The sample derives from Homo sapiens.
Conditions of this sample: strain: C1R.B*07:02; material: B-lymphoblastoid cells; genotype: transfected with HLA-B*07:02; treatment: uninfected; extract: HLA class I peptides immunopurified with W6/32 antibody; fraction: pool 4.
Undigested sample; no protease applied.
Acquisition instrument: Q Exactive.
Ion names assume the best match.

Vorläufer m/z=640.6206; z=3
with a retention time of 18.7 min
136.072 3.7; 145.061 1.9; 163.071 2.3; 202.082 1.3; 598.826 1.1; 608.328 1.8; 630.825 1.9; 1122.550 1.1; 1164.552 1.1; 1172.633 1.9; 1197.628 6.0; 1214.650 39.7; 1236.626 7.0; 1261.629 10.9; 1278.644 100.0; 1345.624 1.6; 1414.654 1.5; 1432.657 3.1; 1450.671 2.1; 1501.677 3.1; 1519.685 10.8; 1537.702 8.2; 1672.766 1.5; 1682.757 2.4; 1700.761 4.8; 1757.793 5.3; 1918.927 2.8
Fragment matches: 163.071 = y(2)+, 1450.671 = b(15)+, 1537.702 = b(16)+, 1700.761 = b(17)+, 1757.793 = b(18)+, 145.061 = y(2)-H2O+, 202.082 = y(3)-H2O+, 1345.624 = b(14)-H2O+, 1432.657 = b(15)-H2O+, 1519.685 = b(16)-H2O+, 1682.757 = b(17)-H2O+, 1672.766 = a(17)+
Hits:
1. KPRNQGGYGGSSSSSSYGSG, probability 60%
Neutral mass: 1918.840 Da